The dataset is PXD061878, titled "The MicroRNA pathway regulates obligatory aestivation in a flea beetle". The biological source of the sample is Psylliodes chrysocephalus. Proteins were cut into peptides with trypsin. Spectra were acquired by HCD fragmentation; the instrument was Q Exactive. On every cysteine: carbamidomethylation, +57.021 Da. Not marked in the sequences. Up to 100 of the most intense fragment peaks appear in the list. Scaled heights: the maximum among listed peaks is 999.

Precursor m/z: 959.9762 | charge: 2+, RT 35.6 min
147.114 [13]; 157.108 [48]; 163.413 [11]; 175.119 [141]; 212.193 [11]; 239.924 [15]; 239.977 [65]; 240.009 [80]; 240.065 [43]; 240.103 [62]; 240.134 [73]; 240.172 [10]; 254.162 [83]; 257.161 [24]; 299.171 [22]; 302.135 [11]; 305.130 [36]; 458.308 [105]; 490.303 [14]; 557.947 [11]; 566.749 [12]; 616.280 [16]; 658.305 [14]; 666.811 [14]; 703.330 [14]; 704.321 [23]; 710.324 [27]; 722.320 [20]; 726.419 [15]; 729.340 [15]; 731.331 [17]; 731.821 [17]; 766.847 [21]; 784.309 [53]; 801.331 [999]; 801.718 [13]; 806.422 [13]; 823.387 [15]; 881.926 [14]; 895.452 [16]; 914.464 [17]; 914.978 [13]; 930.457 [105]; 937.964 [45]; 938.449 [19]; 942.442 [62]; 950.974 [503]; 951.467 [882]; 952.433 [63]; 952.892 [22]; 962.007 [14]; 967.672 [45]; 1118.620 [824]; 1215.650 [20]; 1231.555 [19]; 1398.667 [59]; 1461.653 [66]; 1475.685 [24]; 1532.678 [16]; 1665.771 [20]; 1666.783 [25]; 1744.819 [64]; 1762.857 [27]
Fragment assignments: 175.119 = y1 | 458.308 = y4 | 1118.620 = y10 | 1665.771 = y15 | 1762.857 = y16 | 881.926 = y16^2 | 254.162 = b2 | 801.331 = b7 | 566.749 = b10^2 | 1231.555 = b11 | 616.280 = b11^2 | 666.811 = b12^2 | 1461.653 = b13 | 731.331 = b13^2 | 1532.678 = b14 | 766.847 = b14^2 | 823.387 = b15^2 | 1744.819 = b16 | 157.108 = y1-H2O | 257.161 = y2-NH3 | 1215.650 = y11-H2O | 784.309 = b7-NH3 | 722.320 = b13-H2O^2 | 950.974 = parent-H2O^2 | 951.467 = parent-NH3^2 | 302.135 = int(TEA) | 1666.783 = y15 13C
Putative peptide: RPASNCDPYAVTEAIVR
ID confidence: 99%
Mods: only the fixed ones
Elemental formula: C81H131N25O27S
Precursor error: +0.6 ppm
Matched intensity: 78%
Cleavages seen: 10 of 16
Taxon: Psylliodes chrysocephalus
Observed mass: 1917.938 Da
Order not fixed by the main ion series: A3-D7, P8-A10